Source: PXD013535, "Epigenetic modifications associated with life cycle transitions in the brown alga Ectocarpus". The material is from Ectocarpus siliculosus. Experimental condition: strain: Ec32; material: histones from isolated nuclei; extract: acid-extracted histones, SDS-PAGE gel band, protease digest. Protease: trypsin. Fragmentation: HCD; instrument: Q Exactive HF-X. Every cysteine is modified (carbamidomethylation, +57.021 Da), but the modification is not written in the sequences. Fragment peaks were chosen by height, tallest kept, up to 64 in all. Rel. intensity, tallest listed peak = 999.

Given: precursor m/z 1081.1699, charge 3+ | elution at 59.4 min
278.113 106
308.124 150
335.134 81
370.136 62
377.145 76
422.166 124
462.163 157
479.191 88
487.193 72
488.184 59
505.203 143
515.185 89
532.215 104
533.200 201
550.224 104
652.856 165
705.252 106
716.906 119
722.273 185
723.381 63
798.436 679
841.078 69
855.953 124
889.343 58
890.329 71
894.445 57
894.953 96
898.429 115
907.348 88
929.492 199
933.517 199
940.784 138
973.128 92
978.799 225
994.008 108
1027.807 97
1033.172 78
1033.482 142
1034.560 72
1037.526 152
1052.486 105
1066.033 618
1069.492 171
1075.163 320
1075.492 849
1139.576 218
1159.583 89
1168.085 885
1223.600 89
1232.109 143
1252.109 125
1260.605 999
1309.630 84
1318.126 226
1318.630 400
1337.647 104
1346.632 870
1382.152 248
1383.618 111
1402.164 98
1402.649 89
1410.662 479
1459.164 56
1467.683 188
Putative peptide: SGYNGAGDGQGFGSEFDYKNRTPLGTVYQR
Estimated probability: 0.99
Runners-up: none close
Mods: none; Formula: C141H205N41O48; Precursor error: +0.6 ppm; Backbone bonds with an ion: 20 of 29; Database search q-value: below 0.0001; Taxon: Ectocarpus siliculosus; Order not shown by the fragments: S1-Y3, N20-R21, P23-L24, G25-R30
Identified fragments:
m/z 278.113: int(YN)
m/z 308.124: b3+
m/z 335.134: int(GYN)
m/z 422.166: b4+
m/z 462.163: b5-NH3+
m/z 479.191: b5+
m/z 532.215: b6-H2O+
m/z 533.200: b6-NH3+
m/z 550.224: b6+
m/z 652.856: y11++
m/z 705.252: b8-NH3+
m/z 716.906: y12++
m/z 722.273: b8+
m/z 723.381: y6+
m/z 798.436: y13++
m/z 855.953: y14++
m/z 889.343: b10-H2O+
m/z 890.329: b10-NH3+
m/z 907.348: b10+
m/z 929.492: y15++
m/z 933.517: y8+
m/z 978.799: y27+++
m/z 994.008: y16++
m/z 1034.560: y9+
m/z 1037.526: y17++
m/z 1066.033: y18++
m/z 1075.163: precursor-H2O+++
m/z 1075.492: precursor-NH3+++
m/z 1139.576: y19++
m/z 1159.583: y20-NH3++
m/z 1168.085: y20++
m/z 1223.600: y21-NH3++
m/z 1232.109: y21++
m/z 1252.109: y22-NH3++
m/z 1260.605: y22++
m/z 1309.630: y23-NH3++
m/z 1318.126: y23++
m/z 1318.630: y23++ M+1
m/z 1337.647: y24-H2O++
m/z 1346.632: y24++
m/z 1382.152: y25++
m/z 1402.164: y26-NH3++
m/z 1410.662: y26++
m/z 1459.164: y27-NH3++
m/z 1467.683: y27++